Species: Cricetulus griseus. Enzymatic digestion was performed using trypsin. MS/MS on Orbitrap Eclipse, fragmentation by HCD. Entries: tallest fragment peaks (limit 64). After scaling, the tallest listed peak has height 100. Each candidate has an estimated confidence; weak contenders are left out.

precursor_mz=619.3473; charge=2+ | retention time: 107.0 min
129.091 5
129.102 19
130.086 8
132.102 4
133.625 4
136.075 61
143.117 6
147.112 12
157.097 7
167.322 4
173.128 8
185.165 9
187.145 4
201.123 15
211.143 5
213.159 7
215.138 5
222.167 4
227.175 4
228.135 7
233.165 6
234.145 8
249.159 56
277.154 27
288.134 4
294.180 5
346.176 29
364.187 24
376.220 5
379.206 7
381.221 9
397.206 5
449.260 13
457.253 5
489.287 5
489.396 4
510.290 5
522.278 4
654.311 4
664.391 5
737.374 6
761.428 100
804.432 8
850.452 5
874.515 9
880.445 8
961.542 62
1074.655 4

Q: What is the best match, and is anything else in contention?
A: YLSLPSVVFGR
ID confidence: confident

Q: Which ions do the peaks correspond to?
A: Y immonium = 136.075, LS-CO internal = 173.128, LS internal = 201.123, LP internal = 211.143, a2 = 249.159, b2 = 277.154, b3-H2O = 346.176, b3 = 364.187, y3 = 379.206, y7 2+ = 381.221, y6 = 664.391, y7 = 761.428, y8 = 874.515, y9 = 961.542

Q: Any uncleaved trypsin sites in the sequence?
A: No site was missed.

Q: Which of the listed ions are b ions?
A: b2 and b3.

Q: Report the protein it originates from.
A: UDP-glucuronosyltransferase (LOC100755423, G3IET7), residues 165 to 175.

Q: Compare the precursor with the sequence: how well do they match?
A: The deviation from the calculated m/z of 619.3506 is -5.3 ppm.